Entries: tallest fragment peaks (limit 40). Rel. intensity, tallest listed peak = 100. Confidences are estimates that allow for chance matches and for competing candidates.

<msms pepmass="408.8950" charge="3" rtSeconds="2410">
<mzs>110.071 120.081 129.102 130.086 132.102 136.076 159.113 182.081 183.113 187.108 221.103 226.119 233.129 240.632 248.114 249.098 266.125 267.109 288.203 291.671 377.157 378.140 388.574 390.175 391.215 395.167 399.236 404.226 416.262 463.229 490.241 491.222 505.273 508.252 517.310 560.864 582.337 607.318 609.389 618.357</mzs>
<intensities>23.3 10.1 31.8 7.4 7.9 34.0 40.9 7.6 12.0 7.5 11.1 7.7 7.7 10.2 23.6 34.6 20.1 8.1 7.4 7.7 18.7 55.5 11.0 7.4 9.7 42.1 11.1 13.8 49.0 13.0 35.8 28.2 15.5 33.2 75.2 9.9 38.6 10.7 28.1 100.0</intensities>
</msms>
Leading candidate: QHELVTTQRL (99%)
PTMs: none
Chemical formula: C52H89N17O17
Calculated monoisotopic mass: 1223.6622 Da
Intensity explained: 63%
Species: Homo sapiens
Precursor neutral mass: 1223.663 Da
Order taken from the database: Q1-H2
Explained peaks:
immonium H: 110.071
y1+: 132.102
b2-H2O+: 248.114
b2-NH3+: 249.098
b2+: 266.125
internal HE: 267.109
y2+: 288.203
b3-H2O+: 377.157
b3-NH3+: 378.140
b3+: 395.167
y3-NH3+: 399.236
y3+: 416.262
b4-H2O+: 490.241
b4-NH3+: 491.222
b4+: 508.252
y4+: 517.310
b5+: 607.318
y5+: 618.357

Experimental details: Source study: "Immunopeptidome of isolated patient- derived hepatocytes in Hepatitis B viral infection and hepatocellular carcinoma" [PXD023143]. The material is from Homo sapiens. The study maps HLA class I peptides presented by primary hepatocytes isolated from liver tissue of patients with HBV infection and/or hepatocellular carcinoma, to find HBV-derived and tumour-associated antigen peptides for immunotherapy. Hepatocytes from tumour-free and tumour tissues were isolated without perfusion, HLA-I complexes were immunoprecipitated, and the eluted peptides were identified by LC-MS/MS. Sample details: extract: HLA-I bound peptides (immunoprecipitation). Undigested sample; no protease applied. Data were collected with HCD fragmentation on Orbitrap Fusion Lumos.